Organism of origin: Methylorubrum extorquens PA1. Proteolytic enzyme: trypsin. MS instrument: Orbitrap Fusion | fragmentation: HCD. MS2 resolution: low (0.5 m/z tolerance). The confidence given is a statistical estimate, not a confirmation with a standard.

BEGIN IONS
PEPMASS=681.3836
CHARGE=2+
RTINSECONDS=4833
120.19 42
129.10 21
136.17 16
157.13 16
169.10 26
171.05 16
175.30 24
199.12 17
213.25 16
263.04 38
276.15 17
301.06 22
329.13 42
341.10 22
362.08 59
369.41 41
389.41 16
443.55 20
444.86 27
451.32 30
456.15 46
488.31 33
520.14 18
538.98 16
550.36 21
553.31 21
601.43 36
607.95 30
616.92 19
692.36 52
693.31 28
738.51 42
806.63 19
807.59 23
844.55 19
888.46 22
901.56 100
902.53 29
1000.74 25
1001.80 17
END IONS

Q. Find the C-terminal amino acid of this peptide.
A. R = arginine.

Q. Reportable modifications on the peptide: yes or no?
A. No, none to report.

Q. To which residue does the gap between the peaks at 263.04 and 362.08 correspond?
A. The distance between the peaks is 99.04, which fits the residue mass of valine (V), 99.07.

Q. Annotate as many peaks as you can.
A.
- y(1), 175.30
- y(4), 488.31
- y(5), 601.43
- y(6), 738.51
- y(7), 901.56
- y(7)^2, 451.32
- y(8), 1000.74
- y(9)^2, 550.36
- y(10)^2, 607.95
- b(2), 263.04
- b(3), 362.08
- y(1)-H2O, 157.13
- Y immonium, 136.17
- y(7) iso1, 902.53
- y(8) iso1, 1001.80

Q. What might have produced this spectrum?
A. FDVVYHLLSLR
Probability correct: 99%
Other possibilities: none in contention

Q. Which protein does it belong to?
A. NADH-quinone oxidoreductase subunit C (nuoC, A9W1N1), residues 91 to 101.

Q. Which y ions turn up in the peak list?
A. y1, y4, y5, y6, y7, y8, y9 and y10.

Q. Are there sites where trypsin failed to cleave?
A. Zero missed sites.

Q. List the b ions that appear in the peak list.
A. b2 and b3.